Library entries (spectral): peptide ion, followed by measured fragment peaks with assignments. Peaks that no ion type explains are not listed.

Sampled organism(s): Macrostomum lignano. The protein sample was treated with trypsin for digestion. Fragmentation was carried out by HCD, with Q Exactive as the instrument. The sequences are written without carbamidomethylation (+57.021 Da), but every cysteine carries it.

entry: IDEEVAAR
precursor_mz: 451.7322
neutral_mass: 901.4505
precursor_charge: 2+
mz: [102.055,112.087,115.087,143.082,157.109,158.092,175.119,201.124,217.082,229.118,229.130,241.082,245.078,246.156,259.093,300.166,317.194,340.150,358.161,374.120,416.262,527.292,545.304,656.337,674.348,771.360,789.375]
h: [18,11,16,7,9,30,97,63,15,46,23,12,30,18,13,21,46,14,7,26,69,7,54,10,70,8,100]
label: ["imm. E","imm. R-NH3","AA-CO internal","AA internal","y1-H2O","y1-NH3","y1","a2","DE-CO internal","b2","y2-NH3","EE-H2O internal","DE internal","y2","EE internal","y3-NH3","y3","b3-H2O","b3","DEE internal","y4","y5-H2O","y5","y6-H2O","y6","y7-H2O","y7"]
Probability correct: 0.99

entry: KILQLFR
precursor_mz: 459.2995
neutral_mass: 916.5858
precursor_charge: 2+
mz: [101.072,101.108,120.081,158.092,175.119,224.176,242.187,305.160,322.188,355.233,435.270,563.333,676.415,789.502]
h: [42,9,100,16,65,10,11,10,11,14,12,24,88,30]
label: ["imm. Q","a1","imm. F","y1-NH3","y1","b2-H2O","b2","y2-NH3","y2","ILQ internal","y3","y4","y5","y6"]
Probability correct: 0.99

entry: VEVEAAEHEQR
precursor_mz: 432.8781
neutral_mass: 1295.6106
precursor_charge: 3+
mz: [101.072,102.055,110.072,112.087,115.087,143.082,158.092,173.092,175.119,201.088,201.124,211.108,229.118,267.109,285.143,286.151,300.155,303.178,340.659,349.665,385.183,420.702,476.218,485.220,534.758,569.280,590.274,698.322,769.359,840.396,969.439]
h: [6,30,16,5,6,7,6,9,38,13,100,8,54,4,14,4,9,25,6,4,13,19,21,11,9,30,4,18,22,31,15]
label: ["imm. Q","imm. E","imm. H","imm. R-NH3","AA-CO internal","AA internal","y1-NH3","EA-CO internal","y1","EA internal","a2","b2-H2O","b2","EH internal","y4++","y2-NH3","VEA internal","y2","y5-H2O++","y5++","y6++","y7++","y8-H2O++","y8++","y9++","y4","y10-H2O++","y5","y6","y7","y8"]
Probability correct: 0.99

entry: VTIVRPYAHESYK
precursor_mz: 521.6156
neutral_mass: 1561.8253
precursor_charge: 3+
mz: [110.072,129.103,130.086,136.076,147.113,173.129,201.123,310.176,397.208,575.787,625.321,681.861,723.377,732.383]
h: [76,100,37,46,72,91,46,35,34,16,17,59,16,56]
label: ["imm. H","y1-H2O","y1-NH3","imm. Y","y1","a2","b2","y2","y3","y9++","y10++","y11++","y12-H2O++","y12++"]
Probability correct: 0.99

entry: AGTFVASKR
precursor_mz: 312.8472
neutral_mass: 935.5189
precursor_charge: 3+
mz: [101.071,112.087,120.081,129.066,131.082,141.066,143.118,158.091,159.076,171.113,175.119,216.135,219.149,221.129,231.113,231.145,247.144,249.123,280.679,286.187,288.134,303.214,306.145,354.214,373.220,390.246,424.243,443.272,444.256,461.283,543.324,560.352,707.421]
h: [14,3,100,10,10,7,2,3,9,3,40,6,25,36,3,4,6,9,7,4,29,6,3,7,6,26,8,4,6,97,4,63,18]
label: ["a2","imm. R-NH3","imm. F","b2","GT-CO internal","GT-H2O internal","VA-CO internal","y1-NH3","GT internal","VA internal","y1","SK internal","FV-CO internal","TF-CO internal","TF-H2O internal","y4++","FV internal","TF internal","y5++","y2-NH3","GTF-H2O internal","y2","GTF internal","y6++","y3-NH3","y3","y8-H2O++","y4-H2O","y4-NH3","y4","y5-NH3","y5","y6"]
Probability correct: 0.99